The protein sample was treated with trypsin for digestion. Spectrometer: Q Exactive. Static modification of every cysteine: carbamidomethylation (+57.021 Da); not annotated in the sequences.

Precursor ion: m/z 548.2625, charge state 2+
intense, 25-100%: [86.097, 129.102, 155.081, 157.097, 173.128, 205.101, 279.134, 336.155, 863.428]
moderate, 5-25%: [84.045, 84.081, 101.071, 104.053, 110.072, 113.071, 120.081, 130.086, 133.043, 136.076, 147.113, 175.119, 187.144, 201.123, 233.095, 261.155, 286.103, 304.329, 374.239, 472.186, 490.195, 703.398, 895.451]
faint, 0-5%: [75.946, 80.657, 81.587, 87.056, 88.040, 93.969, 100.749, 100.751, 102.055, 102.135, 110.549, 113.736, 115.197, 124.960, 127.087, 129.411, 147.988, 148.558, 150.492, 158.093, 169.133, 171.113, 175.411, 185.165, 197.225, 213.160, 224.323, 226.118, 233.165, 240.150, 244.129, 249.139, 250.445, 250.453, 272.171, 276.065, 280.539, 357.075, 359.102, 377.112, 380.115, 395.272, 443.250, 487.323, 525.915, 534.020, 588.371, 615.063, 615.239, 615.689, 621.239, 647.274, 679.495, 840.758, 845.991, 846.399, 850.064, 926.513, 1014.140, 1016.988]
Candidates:
#1 TMCDTLLNK: confident
Mass error: +0.4 ppm
Bonds covered: 7 of 8
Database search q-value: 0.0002
Fragment ions:
y1	147.113
y2	261.155
y3	374.239
y4	487.323
y5	588.371
y6	703.398
y7	863.428
b2	233.095
y1-H2O	129.102
y1-NH3	130.086
y2-NH3	244.129
y7-NH3	846.399
a2	205.101
int CDT-H2O	359.102
int CDT	377.112
int DTLL	443.250
int CDTL	490.195
imm. K-NH3	84.081
imm. L/I	86.097
imm. N	87.056
imm. D	88.040
imm. M	104.053
imm. C(cam)	133.043